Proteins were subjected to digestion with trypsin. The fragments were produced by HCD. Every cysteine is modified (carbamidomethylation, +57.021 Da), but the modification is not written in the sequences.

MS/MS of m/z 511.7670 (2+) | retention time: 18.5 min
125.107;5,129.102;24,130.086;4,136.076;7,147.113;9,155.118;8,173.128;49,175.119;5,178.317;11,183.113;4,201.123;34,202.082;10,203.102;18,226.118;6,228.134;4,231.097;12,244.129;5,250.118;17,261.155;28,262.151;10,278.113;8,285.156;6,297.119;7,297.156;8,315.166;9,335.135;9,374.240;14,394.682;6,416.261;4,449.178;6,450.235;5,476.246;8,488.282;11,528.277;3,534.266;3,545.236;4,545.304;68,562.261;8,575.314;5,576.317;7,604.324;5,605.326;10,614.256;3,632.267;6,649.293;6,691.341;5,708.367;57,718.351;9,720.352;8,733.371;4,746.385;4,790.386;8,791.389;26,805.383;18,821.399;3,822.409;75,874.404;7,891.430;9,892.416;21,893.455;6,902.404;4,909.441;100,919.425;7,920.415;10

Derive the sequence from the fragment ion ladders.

The neutral mass calculated from the precursor m/z 511.7670 and charge 2+ is 1021.519 Da.

Reading from the C-terminal end, the y series starts at water plus a proton (19.018):
y1 147.113: +128.095 = K
y2 261.155: +114.042 = N
y3 374.240: +113.085 = L/I
y4 488.282: +114.042 = N
y5 545.304: +57.022 = G
y6 708.367: +163.063 = Y
y7 822.409: +114.042 = N
y8 909.441: +87.032 = S
What remains between the final y ion and the whole peptide (MH+)? 113.09 = L/I

From the N-terminus, the b series, with one proton (1.007) as its origin:
b2 201.123: +200.116 = a mass that would fit L/I + S, or T + V
b3 315.166: +114.043 = N
b 649.293: +334.127 = unidentified residues
Mass difference, last b ion to MH+ minus H2O: 355.22 = unidentified residues

LSNYGNLNK, calculated mass 1021.519 Da, is the peptide that was matched. The masses do not tell L from I, so that choice is not read from the ladders.

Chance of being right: 0.99
Fragment ions:
y1-H2O+	129.102
y1-NH3+	130.086
Y immonium	136.076
y1+	147.113
a2+	173.128
b2-H2O+	183.113
b2+	201.123
internal SN	202.082
internal NL	228.134
y2-NH3+	244.129
internal NY-CO	250.118
y2+	261.155
internal NY	278.113
internal GNL	285.156
b3-H2O+	297.156
b3+	315.166
internal NYG	335.135
y3+	374.240
internal NYGN	449.178
y4+	488.282
y5-NH3+	528.277
y5+	545.304
b6-NH3+	632.267
b6+	649.293
y6-NH3+	691.341
y6+	708.367
y7-NH3+	805.383
y7+	822.409
y8-H2O+	891.430
y8-NH3+	892.416
y8+	909.441